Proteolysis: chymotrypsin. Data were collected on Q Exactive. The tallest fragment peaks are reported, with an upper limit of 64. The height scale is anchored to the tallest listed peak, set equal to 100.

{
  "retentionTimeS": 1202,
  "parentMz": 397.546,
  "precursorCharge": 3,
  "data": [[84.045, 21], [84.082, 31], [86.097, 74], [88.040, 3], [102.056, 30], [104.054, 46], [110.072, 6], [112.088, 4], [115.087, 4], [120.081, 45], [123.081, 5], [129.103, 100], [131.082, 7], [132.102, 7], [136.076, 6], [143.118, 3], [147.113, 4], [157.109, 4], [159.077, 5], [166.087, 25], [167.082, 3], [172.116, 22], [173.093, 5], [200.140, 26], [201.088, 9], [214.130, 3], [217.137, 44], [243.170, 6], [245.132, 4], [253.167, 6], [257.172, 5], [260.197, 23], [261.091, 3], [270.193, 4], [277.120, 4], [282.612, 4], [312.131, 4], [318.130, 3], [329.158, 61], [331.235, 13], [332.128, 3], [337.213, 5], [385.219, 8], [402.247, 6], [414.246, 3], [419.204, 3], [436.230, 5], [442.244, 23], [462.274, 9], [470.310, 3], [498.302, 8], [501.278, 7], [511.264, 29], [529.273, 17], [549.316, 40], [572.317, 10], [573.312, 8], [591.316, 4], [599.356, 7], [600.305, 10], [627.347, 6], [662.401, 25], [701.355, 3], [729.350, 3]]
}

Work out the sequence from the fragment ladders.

Precursor (3+) at m/z 397.546: neutral mass 1189.616 Da.

From the C-terminus, the y series, with water plus one proton (19.018) as its origin:
y1 132.102: +113.084 = L/I
y2 260.197: +128.095 = K
y3 331.235: +71.038 = A
y4 462.274: +131.039 = M
y5 591.316: +129.042 = E
MH+ exceeds the last y ion by 599.31, corresponding to a gap that this step does not resolve

b series read N-terminus first; origin at a proton (1.007):
b2 214.130: +213.123 = a gap that may be G + R, or N + V (this step gives no order)
b3 329.158: +115.028 = D
b4 442.244: +113.086 = L/I
b5 529.273: +87.029 = S
b6 600.305: +71.032 = A
b7 729.350: +129.045 = E

Combined: [213.123]DLSAEMAKL. These steps give only the mass of each gap. Read L as L or I.

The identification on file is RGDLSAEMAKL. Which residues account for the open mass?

RG weighs 213.123, for the gap of 213.123.
Calculated mass 1189.613 Da; observed 1189.616 Da.

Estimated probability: 0.99
Annotated peaks: 84.045: immonium E-H2O; 84.082: immonium K-NH3; 86.097: immonium L/I; 88.040: immonium D; 102.056: immonium E; 104.054: immonium M; 112.088: immonium R-NH3; 132.102: y1; 214.130: b2; 243.170: y2-NH3; 260.197: y2; 312.131: b3-NH3; 329.158: b3; 331.235: y3; 332.128: internal AEM; 414.246: a4; 442.244: b4; 462.274: y4; 501.278: a5; 511.264: b5-H2O; 529.273: b5; 572.317: a6; 573.312: y5-H2O; 591.316: y5; 600.305: b6; 701.355: a7; 729.350: b7